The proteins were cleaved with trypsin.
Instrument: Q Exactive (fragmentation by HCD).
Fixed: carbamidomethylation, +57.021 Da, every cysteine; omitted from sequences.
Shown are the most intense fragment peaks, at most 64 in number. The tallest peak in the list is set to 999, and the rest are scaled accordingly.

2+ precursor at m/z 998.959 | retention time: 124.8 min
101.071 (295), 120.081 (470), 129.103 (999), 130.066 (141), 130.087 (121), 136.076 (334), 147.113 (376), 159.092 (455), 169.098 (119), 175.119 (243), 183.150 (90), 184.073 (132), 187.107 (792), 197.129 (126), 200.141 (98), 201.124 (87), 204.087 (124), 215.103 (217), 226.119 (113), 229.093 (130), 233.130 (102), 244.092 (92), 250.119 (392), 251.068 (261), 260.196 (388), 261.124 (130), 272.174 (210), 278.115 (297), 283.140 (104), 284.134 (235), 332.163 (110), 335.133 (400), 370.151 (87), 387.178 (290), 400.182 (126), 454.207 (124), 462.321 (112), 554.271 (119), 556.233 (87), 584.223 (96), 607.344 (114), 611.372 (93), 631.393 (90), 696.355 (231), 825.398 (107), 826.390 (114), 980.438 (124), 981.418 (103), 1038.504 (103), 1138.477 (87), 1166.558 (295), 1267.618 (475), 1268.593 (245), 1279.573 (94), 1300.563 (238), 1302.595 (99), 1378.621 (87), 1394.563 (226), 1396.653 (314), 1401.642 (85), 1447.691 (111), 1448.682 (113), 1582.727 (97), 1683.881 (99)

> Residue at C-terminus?
Lysine, symbol K.

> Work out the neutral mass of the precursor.
With 1.00728 as the proton mass, (m/z − 1.00728) × 2 = 1995.903 Da.

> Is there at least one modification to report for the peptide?
No, there is none to report.

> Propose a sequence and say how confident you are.
GGNWWETGANVESSFDLK (prob. 0.99)

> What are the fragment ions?
mz,ion
147.113,y1
260.196,y2
696.355,y6
825.398,y7
1038.504,y9
1166.558,y11
1267.618,y12
1396.653,y13
1582.727,y14
229.093,b3
129.103,y1-H2O
130.087,y1-NH3
584.223,b5-NH3
120.081,Imm-F
159.092,Imm-W